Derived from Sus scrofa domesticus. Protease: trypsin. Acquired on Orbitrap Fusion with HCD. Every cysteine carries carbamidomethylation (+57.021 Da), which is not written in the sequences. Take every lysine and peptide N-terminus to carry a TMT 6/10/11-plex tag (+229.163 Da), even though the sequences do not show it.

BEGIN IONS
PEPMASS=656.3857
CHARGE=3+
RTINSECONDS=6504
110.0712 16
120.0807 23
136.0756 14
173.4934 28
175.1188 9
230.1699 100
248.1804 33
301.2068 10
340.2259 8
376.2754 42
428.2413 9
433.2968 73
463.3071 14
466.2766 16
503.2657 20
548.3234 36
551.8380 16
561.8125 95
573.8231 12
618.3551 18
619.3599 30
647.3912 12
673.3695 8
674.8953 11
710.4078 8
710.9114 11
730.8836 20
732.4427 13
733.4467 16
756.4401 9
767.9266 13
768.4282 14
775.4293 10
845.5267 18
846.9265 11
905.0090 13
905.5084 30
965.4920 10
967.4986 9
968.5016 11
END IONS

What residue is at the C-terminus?
K, that is, lysine.

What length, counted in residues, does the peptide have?
The peptide has 12 residues.

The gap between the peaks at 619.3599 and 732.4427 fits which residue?
Observed difference: 113.0828. Matching residue: leucine or isoleucine (L/I). Residue mass: 113.0841.

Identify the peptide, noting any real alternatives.
* ASDKFDIIADGK [secure, 99%]

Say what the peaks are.
120.08 (imm(F)), 230.17 (intact tag), 301.21 (b1), 376.28 (y1), 433.30 (y2), 503.27 (b3), 548.32 (y3), 561.81 (b6^2), 618.36 (b7^2), 619.36 (y4), 674.90 (b8^2), 710.41 (b9^2), 710.91 (b9^2 M+1), 732.44 (y5), 733.45 (internal-KFDI), 767.93 (b10^2), 768.43 (b10^2 M+1), 845.53 (y6)